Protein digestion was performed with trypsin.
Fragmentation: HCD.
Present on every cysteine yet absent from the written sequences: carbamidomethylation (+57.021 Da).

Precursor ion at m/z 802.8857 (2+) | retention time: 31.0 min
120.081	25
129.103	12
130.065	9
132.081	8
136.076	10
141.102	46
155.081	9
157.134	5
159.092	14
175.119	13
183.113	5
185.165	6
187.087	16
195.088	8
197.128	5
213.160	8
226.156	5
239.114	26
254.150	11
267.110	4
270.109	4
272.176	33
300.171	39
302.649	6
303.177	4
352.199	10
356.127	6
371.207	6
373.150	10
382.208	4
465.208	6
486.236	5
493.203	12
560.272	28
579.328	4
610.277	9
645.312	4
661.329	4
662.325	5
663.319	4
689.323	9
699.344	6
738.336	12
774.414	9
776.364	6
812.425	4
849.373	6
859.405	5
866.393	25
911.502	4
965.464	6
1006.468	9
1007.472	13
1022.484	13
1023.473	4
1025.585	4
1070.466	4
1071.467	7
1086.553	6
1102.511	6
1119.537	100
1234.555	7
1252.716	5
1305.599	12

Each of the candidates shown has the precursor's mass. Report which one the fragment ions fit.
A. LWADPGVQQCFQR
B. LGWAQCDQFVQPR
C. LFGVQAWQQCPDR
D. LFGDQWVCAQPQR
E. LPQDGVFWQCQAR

A; LWADPGVQQCFQR.

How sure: 0.99
Labelled peaks: y1 at 175.12 | y2 at 303.18 | y4 at 610.28 | y5 at 738.34 | y6 at 866.39 | y7 at 965.46 | y8 at 1022.48 | y9 at 1119.54 | y9^2+ at 560.27 | y10 at 1234.56 | y11 at 1305.60 | b2 at 300.17 | b3 at 371.21 | b4 at 486.24 | y6-NH3 at 849.37 | y9-NH3 at 1102.51 | a2 at 272.18 | internal PG at 155.08 | internal PGV at 254.15 | internal DPG at 270.11 | internal WAD at 373.15 | internal PGVQ at 382.21 | imm(F) at 120.08 | imm(W) at 159.09